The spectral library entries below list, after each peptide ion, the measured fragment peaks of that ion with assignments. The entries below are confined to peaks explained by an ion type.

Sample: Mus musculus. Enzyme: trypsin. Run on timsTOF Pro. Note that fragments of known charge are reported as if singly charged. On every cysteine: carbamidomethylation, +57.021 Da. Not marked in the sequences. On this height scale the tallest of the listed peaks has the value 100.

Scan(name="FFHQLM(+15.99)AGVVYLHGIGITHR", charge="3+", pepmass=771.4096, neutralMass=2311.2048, mz=[432.20,560.26,696.41,753.44,865.45,890.49,1003.58,1009.54,1047.50,1146.57,1265.71,1309.63,1559.78,1575.87,1752.96,1863.99,1881.01,1954.07,1984.02,2018.07,2312.21], rel=[9,9,5,23,8,27,6,3,2,3,8,6,4,3,11,4,12,11,3,43,100], annotation=["b3","b4","y6","y7","b15++","y8","y9","y18++","b9","b10","y11","b11","b13","y15-CH4SO","y16","y17-NH3","y17","y18-CH4SO","b18-NH3","y18","p"])
Confidence in the match: very strong

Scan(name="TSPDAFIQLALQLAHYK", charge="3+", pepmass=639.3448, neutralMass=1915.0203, mz=[284.12,301.13,310.18,334.14,426.27,429.23,431.19,447.23,472.27,518.27,544.28,619.28,631.35,672.33,742.39,759.41,872.50,943.53,1167.66,1184.68,1297.76,1444.83,1515.86,1630.89,1727.94], rel=[13,3,7,3,3,4,31,13,4,22,25,4,35,51,22,44,51,50,15,14,8,4,14,14,100], annotation=["internal-PDA","internal-HY","y2","internal-DAF","internal-IQLA","y3-H2O","internal-PDAF","y3","y8++","y4","internal-PDAFI","b6","y5","internal-PDAFIQ","y6-NH3","y6","y7","y8","y10-NH3","y10","y11","y12","y13","y14","y15"])
Confidence in the match: very strong

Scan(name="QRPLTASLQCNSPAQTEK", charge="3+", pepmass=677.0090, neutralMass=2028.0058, mz=[285.17,337.18,377.71,489.27,517.73,578.30,596.35,656.32,667.39,673.36,681.81,736.41,754.42,760.38,762.88,839.51,856.43,857.41,867.51,874.42,995.57,1017.42,1034.45,1162.51,1269.62,1275.59,1339.65], rel=[16,18,15,16,16,19,31,19,29,57,15,70,58,70,14,24,19,27,81,25,29,26,100,80,40,18,24], annotation=["b2","y6++","b7++","b9-H2O++","y9++","b10++","b5","y6-NH3","b6","y6","y12++","b7-H2O","b7","y7","b14++","a8","y8-H2O","y8-NH3","b8","y8","b9","y9-NH3","y9","y10","b11","y11","b12-NH3"])
Confidence in the match: very strong